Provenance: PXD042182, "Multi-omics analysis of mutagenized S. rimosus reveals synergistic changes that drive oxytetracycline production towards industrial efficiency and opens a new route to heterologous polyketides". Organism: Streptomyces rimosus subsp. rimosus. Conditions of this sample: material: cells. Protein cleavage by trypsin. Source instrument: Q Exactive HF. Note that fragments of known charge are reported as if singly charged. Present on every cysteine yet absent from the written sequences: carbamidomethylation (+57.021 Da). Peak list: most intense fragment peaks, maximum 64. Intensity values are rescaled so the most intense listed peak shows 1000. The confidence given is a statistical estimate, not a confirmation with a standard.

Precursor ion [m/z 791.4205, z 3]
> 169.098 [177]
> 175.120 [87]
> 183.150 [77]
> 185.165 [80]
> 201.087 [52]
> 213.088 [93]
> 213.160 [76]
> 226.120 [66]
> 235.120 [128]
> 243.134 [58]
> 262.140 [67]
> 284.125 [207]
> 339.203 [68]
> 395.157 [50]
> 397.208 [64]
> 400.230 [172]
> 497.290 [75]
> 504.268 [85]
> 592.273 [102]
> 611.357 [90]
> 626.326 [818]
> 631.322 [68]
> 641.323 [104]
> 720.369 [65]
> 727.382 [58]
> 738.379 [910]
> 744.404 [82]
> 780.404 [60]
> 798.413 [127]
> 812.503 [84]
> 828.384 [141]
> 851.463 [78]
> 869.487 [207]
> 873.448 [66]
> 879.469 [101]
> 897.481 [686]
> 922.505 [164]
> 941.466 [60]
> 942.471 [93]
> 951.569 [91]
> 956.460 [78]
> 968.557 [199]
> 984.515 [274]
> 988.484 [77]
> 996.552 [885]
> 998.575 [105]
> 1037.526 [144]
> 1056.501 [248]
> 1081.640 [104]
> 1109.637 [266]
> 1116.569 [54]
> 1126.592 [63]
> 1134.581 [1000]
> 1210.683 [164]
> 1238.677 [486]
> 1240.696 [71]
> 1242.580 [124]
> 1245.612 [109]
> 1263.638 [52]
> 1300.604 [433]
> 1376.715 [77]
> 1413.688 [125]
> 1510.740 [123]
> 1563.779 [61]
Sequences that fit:
* GIGDRPTTVVLEPDALPHIEDK, 99%
PTMs: none; Theoretical neutral mass: 2371.2383 Da; Mass error: +0.6 ppm; Bonds covered: 12 of 21; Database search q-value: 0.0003; Protein: Glucanase (cenA1, A0ABY3Z663)
Ions assigned: y10 at 1134.581, y6 at 738.379, b10 at 996.552, b9 at 897.481, b12 at 1238.677, b11 at 1109.637, PDA internal at 284.125, a9 at 869.487, a10 at 968.557, y8 at 922.505, a12 at 1210.683, y9 at 1037.526, PH internal at 235.120, b8 at 798.413, y11-H2O at 1245.612, a11 at 1081.640, y5 at 641.323, PHIED internal at 592.273, b9-H2O at 879.469, PD internal at 213.088, y4 at 504.268, VL-CO internal at 185.165, y7 at 851.463, y12 at 1376.715, VL internal at 213.160, PDALPH internal at 631.322, y2 at 262.140, y6-H2O at 720.369, PDAL internal at 397.208, b8-H2O at 780.404, LE internal at 243.134, y10-H2O at 1116.569, y11 at 1263.638